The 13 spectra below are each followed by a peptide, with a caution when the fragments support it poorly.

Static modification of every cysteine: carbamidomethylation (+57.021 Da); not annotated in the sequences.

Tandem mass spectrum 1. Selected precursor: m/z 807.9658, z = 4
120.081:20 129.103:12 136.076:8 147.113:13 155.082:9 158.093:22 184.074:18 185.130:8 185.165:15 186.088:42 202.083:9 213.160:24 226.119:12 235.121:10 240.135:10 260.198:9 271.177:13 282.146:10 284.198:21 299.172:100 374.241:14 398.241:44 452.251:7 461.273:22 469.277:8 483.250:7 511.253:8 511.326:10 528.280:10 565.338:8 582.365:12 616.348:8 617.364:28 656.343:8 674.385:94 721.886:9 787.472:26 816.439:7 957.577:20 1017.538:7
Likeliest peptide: NAIVIAFPGASLGVPHPETSVLVGLLGGVSNIK via the M+2 peak (probable)
Peak assignments: 299.17 is b3+ | 674.39 is y7+ | 398.24 is b4+ | 186.09 is b2+ | 617.36 is y6+ | 787.47 is y8+ | 213.16 is int IV | 158.09 is a2+ | 461.27 is y4+ | 284.20 is int AIV | 120.08 is F immonium | 957.58 is y10+ | 184.07 is int SN-H2O | 185.17 is int IV-CO | 374.24 is y3+ | 271.18 is a3+ | 147.11 is y1+ | 226.12 is int PGA | 129.10 is y1-H2O+ | 582.37 is b6+ | 511.33 is b5+ | 235.12 is int PH | 282.15 is b3-NH3+ | 260.20 is y2+ | 202.08 is int SN | 155.08 is int PG | 185.13 is int AI | 565.34 is b6-NH3+

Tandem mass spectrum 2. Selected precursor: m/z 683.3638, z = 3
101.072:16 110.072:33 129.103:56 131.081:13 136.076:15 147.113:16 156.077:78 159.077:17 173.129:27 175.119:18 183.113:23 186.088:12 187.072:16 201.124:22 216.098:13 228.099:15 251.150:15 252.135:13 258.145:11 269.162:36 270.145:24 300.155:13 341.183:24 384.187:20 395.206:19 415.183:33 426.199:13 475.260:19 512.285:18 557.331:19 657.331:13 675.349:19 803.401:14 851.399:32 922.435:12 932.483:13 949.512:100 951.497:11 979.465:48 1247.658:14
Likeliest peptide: LSSAAGSQVANIPATNKYQK (uncertain)
Peak assignments: 949.51 is y8+ | 129.10 is y1-H2O+ | 173.13 is a2+ | 270.15 is b3-H2O+ | 341.18 is b4-H2O+ | 183.11 is b2-H2O+ | 201.12 is b2+ | 384.19 is int PATN | 675.35 is int PATNKY | 475.26 is y8++ | 512.29 is int PATNK | 147.11 is y1+ | 101.07 is Q immonium | 136.08 is Y immonium | 216.10 is int AGS | 932.48 is y8-NH3+ | 951.50 is b19++ | 258.15 is y2-NH3+

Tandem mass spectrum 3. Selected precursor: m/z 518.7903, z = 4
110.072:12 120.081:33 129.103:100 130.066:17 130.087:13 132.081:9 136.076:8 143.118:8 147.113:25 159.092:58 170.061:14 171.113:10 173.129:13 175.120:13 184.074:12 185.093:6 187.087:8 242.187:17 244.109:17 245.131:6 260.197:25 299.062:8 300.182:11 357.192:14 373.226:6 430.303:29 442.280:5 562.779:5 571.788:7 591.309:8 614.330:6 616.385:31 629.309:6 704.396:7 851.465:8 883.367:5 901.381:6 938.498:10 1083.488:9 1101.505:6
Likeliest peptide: LKMDADNRPTISLWGILK via the M+1 peak (probable)
Peak assignments: 129.10 is y1-H2O+ | 159.09 is W immonium | 616.39 is y5+ | 430.30 is y4+ | 260.20 is y2+ | 147.11 is y1+ | 242.19 is b2+ | 357.19 is int LWG | 130.09 is y1-NH3+ | 300.18 is y5-NH3++ | 571.79 is b10++ | 373.23 is b3+ | 562.78 is b10-H2O++

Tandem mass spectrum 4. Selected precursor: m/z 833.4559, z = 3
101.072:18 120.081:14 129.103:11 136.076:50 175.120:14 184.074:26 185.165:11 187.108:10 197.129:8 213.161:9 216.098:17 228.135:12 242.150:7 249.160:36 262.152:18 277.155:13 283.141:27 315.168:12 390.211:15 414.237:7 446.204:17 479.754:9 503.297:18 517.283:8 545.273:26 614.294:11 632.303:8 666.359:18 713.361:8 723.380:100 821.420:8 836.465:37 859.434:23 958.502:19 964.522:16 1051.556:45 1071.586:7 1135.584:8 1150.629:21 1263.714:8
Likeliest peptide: YLPGQYVSVQVLVSQLGYLQSR via the M+1 peak (secure)
Peak assignments: 723.38 is y6+ | 136.08 is Y immonium | 1051.56 is y9+ | 836.47 is y7+ | 249.16 is a2+ | 283.14 is int PGQ | 545.27 is int PGQYV | 1150.63 is y10+ | 503.30 is y4+ | 666.36 is y5+ | 262.15 is y2+ | 101.07 is Q immonium | 446.20 is int PGQY | 216.10 is int SQ | 964.52 is y8+ | 390.21 is y3+ | 175.12 is y1+ | 277.16 is b2+ | 315.17 is int SVQ | 228.14 is int VQ | 185.17 is int VL-CO | 187.11 is int VS | 213.16 is int VL | 1263.71 is y11+ | 517.28 is y9-H2O++ | 1135.58 is b10+ | 821.42 is b7+ | 632.30 is int PGQYVS | 414.24 is int VSVQ | 242.15 is int QL

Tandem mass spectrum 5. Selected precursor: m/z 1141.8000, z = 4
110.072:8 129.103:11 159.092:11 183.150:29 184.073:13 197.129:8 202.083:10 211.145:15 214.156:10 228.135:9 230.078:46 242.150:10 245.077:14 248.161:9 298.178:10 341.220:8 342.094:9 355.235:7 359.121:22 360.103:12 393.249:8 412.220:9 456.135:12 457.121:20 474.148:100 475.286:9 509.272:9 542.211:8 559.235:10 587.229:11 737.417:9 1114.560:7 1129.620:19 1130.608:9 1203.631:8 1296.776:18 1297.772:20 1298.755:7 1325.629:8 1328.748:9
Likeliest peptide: NDEDIPISAGTILNITTDEKYKDECTIEHMYVDYVNITK via the M+3 peak (uncertain) or NDEDIPISAGTILN[Deamidated]ITTDEKYKDECTIEHMYVDYVNITK via the M+2 peak (outside chance)
Either deamidation, or the instrument picked a heavier isotope.
Peak assignments, taking the likeliest candidate: 474.15 is b4+ | 230.08 is b2+ | 183.15 is int IP-CO | 359.12 is b3+ | 457.12 is b4-NH3+ | 211.15 is int IP | 245.08 is int DE | 456.14 is b4-H2O+ | 360.10 is int DED | 129.10 is y1-H2O+ | 587.23 is b5+ | 298.18 is int PIS | 202.08 is a2+ | 559.24 is a5+ | 737.42 is y6+ | 475.29 is y4+ | 248.16 is y2+ | 228.14 is int LN | 342.09 is b3-NH3+ | 110.07 is H immonium | 1325.63 is y34+++ | 341.22 is int ILN | 1114.56 is y9+

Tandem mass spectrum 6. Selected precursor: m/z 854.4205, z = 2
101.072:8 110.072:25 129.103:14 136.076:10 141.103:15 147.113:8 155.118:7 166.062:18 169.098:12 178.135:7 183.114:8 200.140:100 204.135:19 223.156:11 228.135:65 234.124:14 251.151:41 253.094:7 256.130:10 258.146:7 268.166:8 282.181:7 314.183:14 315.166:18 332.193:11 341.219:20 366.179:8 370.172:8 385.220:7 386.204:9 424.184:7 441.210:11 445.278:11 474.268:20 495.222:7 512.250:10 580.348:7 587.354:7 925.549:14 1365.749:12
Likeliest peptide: LHDN[Deamidated]NYYTQLLQGK (uncertain) or LHDNN[Deamidated]YYTQLLQGK (outside chance) or LHDNNYYTQ[Deamidated]LLQGK (outside chance)
Peak assignments, taking the likeliest candidate: 251.15 is b2+ | 110.07 is H immonium | 204.14 is y2+ | 315.17 is y3-NH3+ | 129.10 is y1-H2O+ | 314.18 is y3-H2O+ | 332.19 is y3+ | 445.28 is y4+ | 223.16 is a2+ | 136.08 is Y immonium | 366.18 is b3+ | 147.11 is y1+ | 101.07 is Q immonium

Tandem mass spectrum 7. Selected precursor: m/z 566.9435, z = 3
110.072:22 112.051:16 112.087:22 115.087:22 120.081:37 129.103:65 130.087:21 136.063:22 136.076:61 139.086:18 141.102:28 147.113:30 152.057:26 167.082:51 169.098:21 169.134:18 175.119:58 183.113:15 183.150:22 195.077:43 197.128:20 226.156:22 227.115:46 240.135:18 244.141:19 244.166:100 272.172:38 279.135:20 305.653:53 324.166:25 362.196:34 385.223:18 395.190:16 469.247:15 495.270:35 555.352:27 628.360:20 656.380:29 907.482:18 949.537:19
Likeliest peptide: YPAASSPITS[Phospho]GTAGLPK via the M+1 peak (outside chance) or YPAASSPIT[Phospho]SGTAGLPK via the M+1 peak (outside chance) or YPAASS[Phospho]PITSGTAGLPK via the M+1 peak (outside chance) or YPAASSPITSGT[Phospho]AGLPK via the M+1 peak (outside chance)
These differ only in where the modification sits.
Peak assignments, taking the likeliest candidate: 244.17 is y2+ | 129.10 is y1-H2O+ | 136.08 is Y immonium | 147.11 is y1+ | 226.16 is y2-H2O+ | 130.09 is y1-NH3+

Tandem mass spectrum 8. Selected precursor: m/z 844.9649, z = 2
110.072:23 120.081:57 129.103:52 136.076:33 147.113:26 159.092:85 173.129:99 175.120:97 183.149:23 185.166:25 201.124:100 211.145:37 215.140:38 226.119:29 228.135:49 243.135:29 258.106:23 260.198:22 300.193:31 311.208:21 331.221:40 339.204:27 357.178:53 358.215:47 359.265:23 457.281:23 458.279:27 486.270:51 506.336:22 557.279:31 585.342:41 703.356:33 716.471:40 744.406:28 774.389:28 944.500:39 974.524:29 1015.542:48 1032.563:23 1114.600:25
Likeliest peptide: SIVQEVAGLAPYERR via the M+1 peak (probable)
Peak assignments: 201.12 is b2+ | 173.13 is a2+ | 175.12 is y1+ | 357.18 is int VQE | 228.14 is int VAG | 1015.54 is y9-NH3+ | 331.22 is y2+ | 944.50 is y8-NH3+ | 703.36 is y5-NH3+ | 136.08 is Y immonium | 300.19 is b3+ | 744.41 is y13++ | 774.39 is y6-NH3+ | 339.20 is int GLAP | 1114.60 is y10-NH3+ | 1032.56 is y9+

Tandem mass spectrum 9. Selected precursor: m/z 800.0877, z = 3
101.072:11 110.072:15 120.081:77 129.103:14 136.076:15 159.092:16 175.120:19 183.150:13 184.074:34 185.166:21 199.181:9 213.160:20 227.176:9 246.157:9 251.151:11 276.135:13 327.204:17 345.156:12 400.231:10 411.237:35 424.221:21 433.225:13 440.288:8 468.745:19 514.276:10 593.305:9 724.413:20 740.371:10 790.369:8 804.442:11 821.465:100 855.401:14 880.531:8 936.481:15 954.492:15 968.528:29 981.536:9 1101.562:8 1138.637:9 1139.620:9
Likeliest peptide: HLESITTTAFQSLFPPINPQR via the M+1 peak (favoured) or HLESITTTAFQ[Deamidated]SLFPPINPQR (outside chance)
Either deamidation, or the instrument picked a heavier isotope.
Peak assignments, taking the likeliest candidate: 821.47 is y7+ | 120.08 is F immonium | 411.24 is y7++ | 968.53 is y8+ | 724.41 is y6+ | 468.75 is b9-H2O++ | 175.12 is y1+ | 110.07 is H immonium | 936.48 is b9-H2O+ | 954.49 is b9+ | 433.23 is b8-H2O++ | 276.14 is int FQ | 251.15 is b2+ | 804.44 is y7-NH3+ | 101.07 is Q immonium | 400.23 is y3+ | 514.28 is y4+ | 1101.56 is b10+

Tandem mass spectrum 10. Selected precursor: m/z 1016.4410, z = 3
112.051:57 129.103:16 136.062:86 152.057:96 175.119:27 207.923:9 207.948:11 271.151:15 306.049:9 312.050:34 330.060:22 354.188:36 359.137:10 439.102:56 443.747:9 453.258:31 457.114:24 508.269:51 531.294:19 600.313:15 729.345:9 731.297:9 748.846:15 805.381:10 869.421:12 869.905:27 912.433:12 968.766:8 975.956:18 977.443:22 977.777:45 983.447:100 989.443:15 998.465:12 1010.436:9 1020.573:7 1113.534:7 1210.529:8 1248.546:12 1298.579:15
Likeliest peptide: RNT[Phospho]VGTEEEPDESTAGYDEQARPTSAR via the M+1 peak (probable)
Peak assignments: 983.45 is precursor-H3PO4+++ | 508.27 is y9++ | 354.19 is b3-H3PO4+ | 453.26 is b4-H3PO4+ | 869.91 is y16++ | 175.12 is y1+ | 531.29 is y5+ | 975.96 is y18++ | 271.15 is b2+ | 1248.55 is y23++ | 998.47 is b9-H3PO4+ | 869.42 is b8-H3PO4+ | 805.38 is y15++ | 1010.44 is precursor-NH3+++ | 443.75 is y8++ | 1210.53 is b11-H3PO4+ | 1113.53 is y10-NH3+

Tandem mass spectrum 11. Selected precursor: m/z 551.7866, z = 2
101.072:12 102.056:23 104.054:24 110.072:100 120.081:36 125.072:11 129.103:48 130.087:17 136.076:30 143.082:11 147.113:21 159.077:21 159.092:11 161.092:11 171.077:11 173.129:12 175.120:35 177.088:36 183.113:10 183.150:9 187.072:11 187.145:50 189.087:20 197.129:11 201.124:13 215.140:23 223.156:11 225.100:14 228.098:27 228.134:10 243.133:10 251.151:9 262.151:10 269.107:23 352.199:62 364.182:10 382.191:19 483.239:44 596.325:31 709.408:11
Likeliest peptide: TLHMILESTG via the M+1 peak (secure)
Peak assignments: 110.07 is H immonium | 352.20 is b3+ | 187.15 is a2+ | 483.24 is b4+ | 177.09 is y2+ | 596.33 is b5+ | 104.05 is M immonium | 269.11 is int HM | 102.06 is E immonium | 215.14 is b2+ | 159.08 is y2-H2O+ | 189.09 is int ST | 382.19 is int LHM | 223.16 is int LH-CO | 171.08 is int ST-H2O | 161.09 is int ST-CO | 197.13 is b2-H2O+ | 709.41 is b6+ | 243.13 is int LE | 251.15 is int LH

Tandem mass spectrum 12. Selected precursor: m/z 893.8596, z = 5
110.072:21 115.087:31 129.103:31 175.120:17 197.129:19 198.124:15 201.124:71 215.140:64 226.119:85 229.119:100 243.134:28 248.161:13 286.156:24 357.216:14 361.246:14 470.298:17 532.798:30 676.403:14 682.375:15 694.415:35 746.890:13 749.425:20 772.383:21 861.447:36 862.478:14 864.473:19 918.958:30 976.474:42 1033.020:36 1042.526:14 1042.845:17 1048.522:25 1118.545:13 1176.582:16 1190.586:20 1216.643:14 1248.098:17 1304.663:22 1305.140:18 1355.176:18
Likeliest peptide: ELLDKLPQGTPQPTVHTIDESVLDDTQELADRYEQTLVR via the M+2 peak (probable)
Peak assignments: 229.12 is int LD | 226.12 is int PQ | 201.12 is int TV | 215.14 is a2+ | 976.47 is y16++ | 861.45 is y14++ | 1033.02 is y17++ | 694.42 is b6-H2O+ | 918.96 is y15++ | 532.80 is y8++ | 243.13 is b2+ | 1048.52 is y27+++ | 1304.66 is y22++ | 110.07 is H immonium | 1190.59 is y20++ | 1355.18 is y23++ | 470.30 is int LLDK | 1248.10 is y21++ | 175.12 is y1+ | 198.12 is int PQ-CO | 682.38 is y11++ | 357.22 is int LDK | 746.89 is y12++

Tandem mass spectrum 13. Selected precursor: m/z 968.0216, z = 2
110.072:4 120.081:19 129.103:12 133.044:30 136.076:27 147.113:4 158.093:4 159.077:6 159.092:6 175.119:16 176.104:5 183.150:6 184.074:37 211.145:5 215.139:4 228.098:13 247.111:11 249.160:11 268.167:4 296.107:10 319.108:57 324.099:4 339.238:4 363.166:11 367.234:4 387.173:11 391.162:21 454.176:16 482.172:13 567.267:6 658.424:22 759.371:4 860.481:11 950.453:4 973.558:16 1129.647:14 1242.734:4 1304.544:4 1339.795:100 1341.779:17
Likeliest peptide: TGCYIPLGVLSDVASLLR via the M+1 peak (secure)
Peak assignments: 1339.80 is y13+ | 319.11 is b3+ | 133.04 is C(cam) immonium | 136.08 is Y immonium | 658.42 is y6+ | 973.56 is y9+ | 454.18 is a4+ | 175.12 is y1+ | 1129.65 is y11+ | 482.17 is b4+ | 860.48 is y8+ | 296.11 is int CY-CO | 183.15 is int IP-CO | 159.08 is b2+ | 211.15 is int IP | 1242.73 is y12+ | 268.17 is int PLG | 367.23 is int PLGV | 324.10 is int CY | 158.09 is y1-NH3+

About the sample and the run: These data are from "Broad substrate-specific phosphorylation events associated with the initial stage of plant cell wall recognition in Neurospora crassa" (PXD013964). Sample origin: Neurospora crassa. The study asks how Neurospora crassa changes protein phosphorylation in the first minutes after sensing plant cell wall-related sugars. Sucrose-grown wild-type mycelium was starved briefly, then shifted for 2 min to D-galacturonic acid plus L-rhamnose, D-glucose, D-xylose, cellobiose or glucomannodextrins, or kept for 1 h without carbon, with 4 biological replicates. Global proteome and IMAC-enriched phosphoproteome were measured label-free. Peptides were generated by digestion with trypsin. Data were collected on Q Exactive.